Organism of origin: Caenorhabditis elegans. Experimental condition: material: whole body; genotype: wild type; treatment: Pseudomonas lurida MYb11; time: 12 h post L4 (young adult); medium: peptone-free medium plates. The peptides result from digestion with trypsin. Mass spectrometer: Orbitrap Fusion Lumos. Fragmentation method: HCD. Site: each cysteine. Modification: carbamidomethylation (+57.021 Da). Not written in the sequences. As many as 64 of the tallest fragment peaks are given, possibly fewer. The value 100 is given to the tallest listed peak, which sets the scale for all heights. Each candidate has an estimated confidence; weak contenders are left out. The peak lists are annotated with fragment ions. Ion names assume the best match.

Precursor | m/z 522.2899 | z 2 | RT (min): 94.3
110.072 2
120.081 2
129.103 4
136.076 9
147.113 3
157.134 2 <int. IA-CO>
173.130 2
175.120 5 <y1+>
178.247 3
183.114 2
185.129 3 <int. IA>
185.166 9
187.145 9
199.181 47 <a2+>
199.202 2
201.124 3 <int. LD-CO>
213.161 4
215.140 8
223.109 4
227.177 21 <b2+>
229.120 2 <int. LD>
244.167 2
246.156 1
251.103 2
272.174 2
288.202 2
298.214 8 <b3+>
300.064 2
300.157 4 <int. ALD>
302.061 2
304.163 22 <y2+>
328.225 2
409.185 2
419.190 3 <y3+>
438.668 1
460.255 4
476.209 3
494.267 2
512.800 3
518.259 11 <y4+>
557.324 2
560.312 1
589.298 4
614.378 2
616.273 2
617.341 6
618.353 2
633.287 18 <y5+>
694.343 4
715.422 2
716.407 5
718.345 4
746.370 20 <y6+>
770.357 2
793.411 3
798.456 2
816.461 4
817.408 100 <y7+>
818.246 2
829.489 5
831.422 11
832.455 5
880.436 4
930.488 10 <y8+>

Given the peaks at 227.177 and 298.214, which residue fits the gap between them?
Subtraction gives 71.037, which matches the residue mass of alanine (A) (71.037).

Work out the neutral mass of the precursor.
Neutral mass: 1042.565 Da; formula: (m/z − 1.00728) × 2.

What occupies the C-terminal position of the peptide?
The residue is arginine (R).

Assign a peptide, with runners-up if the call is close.
1) IIALDVDER, high

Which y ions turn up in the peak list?
y1, y2, y3, y4, y5, y6, y7 and y8.

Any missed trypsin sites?
Zero missed sites.

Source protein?
Intron-binding protein aquarius (emb-4, Q9U1Q7), residues 870 to 878.

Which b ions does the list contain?
b2 and b3.